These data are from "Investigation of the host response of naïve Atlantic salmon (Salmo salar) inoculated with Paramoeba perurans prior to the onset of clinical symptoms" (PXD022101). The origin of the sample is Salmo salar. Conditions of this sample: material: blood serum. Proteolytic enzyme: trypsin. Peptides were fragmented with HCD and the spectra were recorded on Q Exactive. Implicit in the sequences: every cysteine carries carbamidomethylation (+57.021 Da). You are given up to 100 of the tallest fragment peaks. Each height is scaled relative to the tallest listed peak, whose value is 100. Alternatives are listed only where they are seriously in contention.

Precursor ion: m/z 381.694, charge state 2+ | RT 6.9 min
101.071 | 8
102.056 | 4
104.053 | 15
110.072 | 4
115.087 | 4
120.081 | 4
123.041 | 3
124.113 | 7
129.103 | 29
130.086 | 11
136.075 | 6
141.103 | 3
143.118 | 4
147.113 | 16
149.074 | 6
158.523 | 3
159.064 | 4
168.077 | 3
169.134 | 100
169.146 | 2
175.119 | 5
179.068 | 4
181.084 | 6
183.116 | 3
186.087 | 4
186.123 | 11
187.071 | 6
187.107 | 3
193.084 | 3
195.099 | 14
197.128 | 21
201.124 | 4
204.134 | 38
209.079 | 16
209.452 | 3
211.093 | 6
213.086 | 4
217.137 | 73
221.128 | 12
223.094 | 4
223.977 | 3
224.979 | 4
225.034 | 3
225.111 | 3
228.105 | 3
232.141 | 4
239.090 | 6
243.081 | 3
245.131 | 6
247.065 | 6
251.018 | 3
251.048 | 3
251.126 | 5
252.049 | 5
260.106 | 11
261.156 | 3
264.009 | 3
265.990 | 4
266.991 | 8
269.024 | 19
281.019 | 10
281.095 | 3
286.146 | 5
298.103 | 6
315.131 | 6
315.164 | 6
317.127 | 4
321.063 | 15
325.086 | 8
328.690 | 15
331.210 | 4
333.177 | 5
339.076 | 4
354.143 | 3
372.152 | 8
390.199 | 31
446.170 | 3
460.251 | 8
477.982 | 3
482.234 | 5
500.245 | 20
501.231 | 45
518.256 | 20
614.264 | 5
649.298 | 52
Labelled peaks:
m/z 147.113: y1 +K
m/z 204.134: y2 +G
m/z 333.177: y3 +E
m/z 390.199: y4 +G
m/z 518.256: y5 +Q
m/z 649.298: y6 +M
m/z 245.131: b2 +IM
m/z 129.103: y1-H2O
m/z 130.086: y1-NH3
m/z 186.123: y2-H2O
m/z 187.107: y2-NH3
m/z 315.164: y3-H2O
m/z 500.245: y5-H2O
m/z 501.231: y5-NH3
m/z 217.137: a2
m/z 315.131: internal-QGE
m/z 317.127: internal-MQG
m/z 372.152: internal-QGEG
m/z 446.170: internal-MQGE
m/z 101.071: imm(Q)
m/z 102.056: imm(E)
m/z 104.053: imm(M)
Rank 1: IMQGEGK (0.99)
PTMs: none
Elemental formula: C31H55N9O11S
Matched intensity: 47%
Bonds covered: 6 of 6
Stretches of unproven order: none